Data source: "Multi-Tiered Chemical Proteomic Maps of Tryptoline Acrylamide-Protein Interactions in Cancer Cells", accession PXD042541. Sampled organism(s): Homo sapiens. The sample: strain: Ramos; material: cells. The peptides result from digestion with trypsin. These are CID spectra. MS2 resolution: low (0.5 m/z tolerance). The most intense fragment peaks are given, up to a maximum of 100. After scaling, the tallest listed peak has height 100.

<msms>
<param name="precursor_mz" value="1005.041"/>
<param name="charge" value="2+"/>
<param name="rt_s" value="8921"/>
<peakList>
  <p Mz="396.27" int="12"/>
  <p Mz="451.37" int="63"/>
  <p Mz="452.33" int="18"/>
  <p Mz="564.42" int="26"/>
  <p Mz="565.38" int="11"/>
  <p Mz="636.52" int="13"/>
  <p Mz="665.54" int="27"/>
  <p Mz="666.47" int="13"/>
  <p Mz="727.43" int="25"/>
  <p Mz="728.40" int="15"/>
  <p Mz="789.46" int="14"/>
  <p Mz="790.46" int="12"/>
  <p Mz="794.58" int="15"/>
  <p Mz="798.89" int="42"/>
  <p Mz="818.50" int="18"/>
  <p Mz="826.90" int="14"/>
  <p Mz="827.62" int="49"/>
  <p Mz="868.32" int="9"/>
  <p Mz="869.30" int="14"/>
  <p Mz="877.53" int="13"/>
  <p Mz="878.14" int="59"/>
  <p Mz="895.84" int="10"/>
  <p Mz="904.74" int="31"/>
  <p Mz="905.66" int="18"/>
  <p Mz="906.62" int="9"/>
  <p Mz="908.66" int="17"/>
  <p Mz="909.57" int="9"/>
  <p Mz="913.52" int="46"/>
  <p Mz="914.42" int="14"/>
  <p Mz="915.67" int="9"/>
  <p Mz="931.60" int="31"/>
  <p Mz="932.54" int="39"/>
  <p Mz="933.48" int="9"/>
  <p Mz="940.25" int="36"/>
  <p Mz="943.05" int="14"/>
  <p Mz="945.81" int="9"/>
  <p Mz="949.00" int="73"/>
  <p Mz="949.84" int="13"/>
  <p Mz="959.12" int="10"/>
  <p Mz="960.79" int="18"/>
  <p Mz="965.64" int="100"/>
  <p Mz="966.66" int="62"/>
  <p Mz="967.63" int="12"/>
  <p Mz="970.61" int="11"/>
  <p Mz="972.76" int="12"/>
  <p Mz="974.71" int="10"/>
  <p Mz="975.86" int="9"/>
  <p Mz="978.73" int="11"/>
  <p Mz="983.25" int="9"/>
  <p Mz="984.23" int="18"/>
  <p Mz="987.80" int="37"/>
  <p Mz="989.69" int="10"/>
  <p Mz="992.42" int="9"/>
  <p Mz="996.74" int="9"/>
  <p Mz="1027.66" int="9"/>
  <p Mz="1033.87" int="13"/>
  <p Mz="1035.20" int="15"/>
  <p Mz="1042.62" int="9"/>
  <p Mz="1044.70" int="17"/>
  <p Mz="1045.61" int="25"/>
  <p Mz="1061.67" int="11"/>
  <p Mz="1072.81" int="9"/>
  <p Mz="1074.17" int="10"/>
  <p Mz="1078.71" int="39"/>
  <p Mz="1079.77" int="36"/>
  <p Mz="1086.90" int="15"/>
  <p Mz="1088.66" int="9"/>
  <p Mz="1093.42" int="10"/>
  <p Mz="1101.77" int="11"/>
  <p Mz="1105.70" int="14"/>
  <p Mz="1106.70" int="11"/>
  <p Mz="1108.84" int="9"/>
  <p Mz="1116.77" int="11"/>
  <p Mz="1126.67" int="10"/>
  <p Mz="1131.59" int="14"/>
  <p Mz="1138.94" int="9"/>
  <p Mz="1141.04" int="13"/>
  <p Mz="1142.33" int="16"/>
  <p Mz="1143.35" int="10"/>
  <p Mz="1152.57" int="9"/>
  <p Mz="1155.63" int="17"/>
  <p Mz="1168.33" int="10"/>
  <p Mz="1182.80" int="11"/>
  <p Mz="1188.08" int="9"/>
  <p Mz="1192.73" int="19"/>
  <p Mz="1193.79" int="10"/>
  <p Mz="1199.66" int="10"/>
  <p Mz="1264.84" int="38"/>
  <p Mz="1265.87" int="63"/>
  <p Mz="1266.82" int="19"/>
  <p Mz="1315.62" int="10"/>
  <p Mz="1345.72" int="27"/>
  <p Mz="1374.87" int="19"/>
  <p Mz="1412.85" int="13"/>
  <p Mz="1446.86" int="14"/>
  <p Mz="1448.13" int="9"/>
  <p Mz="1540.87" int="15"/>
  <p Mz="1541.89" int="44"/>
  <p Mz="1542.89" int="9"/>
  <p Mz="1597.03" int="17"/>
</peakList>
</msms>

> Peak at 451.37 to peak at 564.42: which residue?
Taking the difference yields 113.05, in agreement with leucine or isoleucine (L/I), residue mass 113.08.

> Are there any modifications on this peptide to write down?
Yes, it carries acetylation on the N-terminus and a TMTpro tag on K16.

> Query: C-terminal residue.
Residue: lysine (K).

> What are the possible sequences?
(+42.01)-AAATGPSFWLGNETLK(+304.21)
Assignment confidence: 0.99

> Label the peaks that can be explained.
965.64 is y6; 949.00 is y15++; 451.37 is y1; 966.66 is y6 isotope; 798.89 is y11++; 1078.71 is y7; 1264.84 is y8; 931.60 is b9; 665.54 is y3; 564.42 is y2; 727.43 is b8-H2O; 452.33 is y1 isotope; 1044.70 is b10; 908.66 is y5; 728.40 is b8-H2O isotope; 1540.87 is b15-H2O; 794.58 is y4; 877.53 is y13++; 666.47 is y3 isotope; 396.27 is b5-H2O; 1061.67 is y7-NH3; 565.38 is y2 isotope; 909.57 is y5 isotope

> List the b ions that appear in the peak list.
b9 and b10.

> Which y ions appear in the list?
y1, y2, y3, y4, y5, y6, y7, y8, y11, y13 and y15.

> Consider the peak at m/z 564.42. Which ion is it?
The signal at m/z 564.42 is annotated y2: the last 2 residues (LK), charge 1+.

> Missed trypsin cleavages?
None.